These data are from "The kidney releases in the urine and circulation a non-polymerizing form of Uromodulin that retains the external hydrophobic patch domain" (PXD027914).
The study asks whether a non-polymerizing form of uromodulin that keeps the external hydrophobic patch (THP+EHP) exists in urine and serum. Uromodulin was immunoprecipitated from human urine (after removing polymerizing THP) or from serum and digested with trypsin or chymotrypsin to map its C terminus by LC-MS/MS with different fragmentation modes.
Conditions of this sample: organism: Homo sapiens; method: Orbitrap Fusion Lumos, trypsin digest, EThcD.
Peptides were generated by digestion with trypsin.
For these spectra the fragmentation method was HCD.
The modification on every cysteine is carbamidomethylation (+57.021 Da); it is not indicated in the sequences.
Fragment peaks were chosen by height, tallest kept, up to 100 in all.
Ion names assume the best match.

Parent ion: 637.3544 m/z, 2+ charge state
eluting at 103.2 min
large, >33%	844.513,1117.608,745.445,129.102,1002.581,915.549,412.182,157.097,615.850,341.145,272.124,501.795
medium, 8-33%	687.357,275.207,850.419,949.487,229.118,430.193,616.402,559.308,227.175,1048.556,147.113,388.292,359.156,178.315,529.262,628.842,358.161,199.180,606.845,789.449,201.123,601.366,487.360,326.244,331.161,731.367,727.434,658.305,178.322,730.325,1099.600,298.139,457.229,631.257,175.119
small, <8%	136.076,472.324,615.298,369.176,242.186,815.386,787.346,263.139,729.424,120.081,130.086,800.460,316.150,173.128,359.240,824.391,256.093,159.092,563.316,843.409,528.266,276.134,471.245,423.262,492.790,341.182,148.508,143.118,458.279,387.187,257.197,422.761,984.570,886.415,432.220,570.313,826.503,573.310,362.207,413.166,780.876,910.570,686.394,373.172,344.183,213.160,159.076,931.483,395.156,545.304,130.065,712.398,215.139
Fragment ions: 147.113: y(1), 275.207: y(2), 388.292: y(3), 487.360: y(4), 616.402: y(5), 745.445: y(6), 844.513: y(7), 422.761: y(7) 2+, 915.549: y(8), 458.279: y(8) 2+, 1002.581: y(9), 501.795: y(9) 2+, 1117.608: y(10), 559.308: y(10) 2+, 157.097: b(1), 272.124: b(2), 359.156: b(3), 430.193: b(4), 529.262: b(5), 658.305: b(6), 787.346: b(7), 886.415: b(8), 130.086: y(1)-NH3, 257.197: y(2)-H2O, 727.434: y(6)-H2O, 826.503: y(7)-H2O, 984.570: y(9)-H2O, 492.790: y(9)-H2O 2+, 1099.600: y(10)-H2O, 341.145: b(3)-H2O, 412.182: b(4)-H2O, 129.102: a(1), 331.161: a(3), 628.842: p-NH3 2+, 159.076: SA internal, 201.123: VE-CO internal, 213.160: VI internal, 229.118: VE internal, 242.186: IK internal, 358.161: VEE internal, 373.172: DSAV internal, 387.187: SAVE internal, 457.229: VEEV internal, 471.245: EEVI internal
Candidates: {"(+43.01)-LDSAVEEVIKK": "good, 90%"}
Chemical formula: C55H96N14O20
Theoretical neutral mass: 1272.6925 Da
Explained intensity: 68%
Bonds covered: 10 of 10
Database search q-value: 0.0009
Precursor neutral mass: 1272.694 Da
Order taken from the database: none